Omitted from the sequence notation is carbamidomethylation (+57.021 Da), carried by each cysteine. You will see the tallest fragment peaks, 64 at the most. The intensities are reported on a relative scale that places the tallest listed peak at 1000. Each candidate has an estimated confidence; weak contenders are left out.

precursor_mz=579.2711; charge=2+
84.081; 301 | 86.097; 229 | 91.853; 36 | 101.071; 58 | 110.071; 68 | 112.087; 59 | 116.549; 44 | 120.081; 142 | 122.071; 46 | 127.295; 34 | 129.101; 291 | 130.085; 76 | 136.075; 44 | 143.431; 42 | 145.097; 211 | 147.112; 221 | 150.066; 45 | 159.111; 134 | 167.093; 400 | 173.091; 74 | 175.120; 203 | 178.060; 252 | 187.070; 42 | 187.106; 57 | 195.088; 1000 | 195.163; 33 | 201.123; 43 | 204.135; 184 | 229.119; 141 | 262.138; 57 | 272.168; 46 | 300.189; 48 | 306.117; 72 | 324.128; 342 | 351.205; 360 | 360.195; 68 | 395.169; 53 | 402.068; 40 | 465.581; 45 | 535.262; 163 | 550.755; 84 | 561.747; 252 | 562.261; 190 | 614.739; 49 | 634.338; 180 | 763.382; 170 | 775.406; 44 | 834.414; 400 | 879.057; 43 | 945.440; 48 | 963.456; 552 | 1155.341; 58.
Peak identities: 175.120 y1; 535.262 y4; 634.338 y5; 763.382 y6; 834.414 y7; 963.456 y8; 550.755 y9(2+); 195.088 b2; 324.128 b3; 395.169 b4; 945.440 y8-H2O; 306.117 b3-H2O; 167.093 a2; 201.123 int VT; 229.119 int EV; 110.071 Imm-H; 112.087 Imm-R-NH3
Peptide call: GHEAEVTCVR
Confidence in the match: 0.99
Bond coverage: 7 of 9; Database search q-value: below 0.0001; Source protein: Elongator complex protein 2 (ELP2, P42935); Protein positions: 57-66; Neutral mass: 1156.528 Da; Residues the ladder does not order: T7-V9

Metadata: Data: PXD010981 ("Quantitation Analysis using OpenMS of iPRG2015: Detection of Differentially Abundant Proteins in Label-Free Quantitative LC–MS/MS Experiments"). The sample comes from Saccharomyces cerevisiae. Experimental condition: strain: S288c (ATCC 204508); material: tryptic digest of whole cells with spiked-in protein digests; spike-in mixture: sample 1. The proteins underwent trypsin digestion. MS/MS on Q Exactive, fragmentation by HCD.